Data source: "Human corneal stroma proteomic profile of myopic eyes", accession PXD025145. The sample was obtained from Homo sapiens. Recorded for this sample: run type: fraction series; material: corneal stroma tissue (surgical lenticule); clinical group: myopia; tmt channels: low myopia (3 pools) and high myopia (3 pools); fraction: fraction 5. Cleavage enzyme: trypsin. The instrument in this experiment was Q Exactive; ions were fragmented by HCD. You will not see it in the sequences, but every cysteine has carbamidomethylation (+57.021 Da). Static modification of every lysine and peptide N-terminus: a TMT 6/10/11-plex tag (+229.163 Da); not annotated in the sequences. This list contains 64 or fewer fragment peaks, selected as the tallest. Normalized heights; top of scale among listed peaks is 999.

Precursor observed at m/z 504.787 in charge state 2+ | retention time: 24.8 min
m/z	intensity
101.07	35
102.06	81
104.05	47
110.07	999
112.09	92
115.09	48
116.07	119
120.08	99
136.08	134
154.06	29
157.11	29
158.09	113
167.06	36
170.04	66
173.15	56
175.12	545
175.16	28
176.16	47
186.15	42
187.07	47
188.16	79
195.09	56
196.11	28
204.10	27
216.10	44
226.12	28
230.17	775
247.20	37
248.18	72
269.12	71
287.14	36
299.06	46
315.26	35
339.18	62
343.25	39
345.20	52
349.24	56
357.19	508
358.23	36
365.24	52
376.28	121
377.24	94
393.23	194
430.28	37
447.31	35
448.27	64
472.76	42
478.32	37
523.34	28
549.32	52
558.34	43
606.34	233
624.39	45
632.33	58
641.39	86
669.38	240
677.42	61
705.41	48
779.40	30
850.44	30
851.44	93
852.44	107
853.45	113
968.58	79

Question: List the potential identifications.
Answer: FATGVER
Match probability: 98%

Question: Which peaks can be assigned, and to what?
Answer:
tag ion	230.17
y(1)	175.12
b(4)	606.34
y(1)-NH3	158.09
imm(F)	120.08
b(1)	377.24
imm(R-NH3)	112.09
imm(E)	102.06
b(2)	448.27
a(5)	677.42
y(6)	632.33
a(1)	349.24
b(3)	549.32
b(5)	705.41
y(2)-NH3	287.14
y(1)-H2O	157.11

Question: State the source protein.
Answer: Isoform 2C2A of Collagen alpha-2(VI) chain (COL6A2, P12110-2), residues 883 to 889.

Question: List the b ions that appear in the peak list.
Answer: b1, b2, b3, b4 and b5.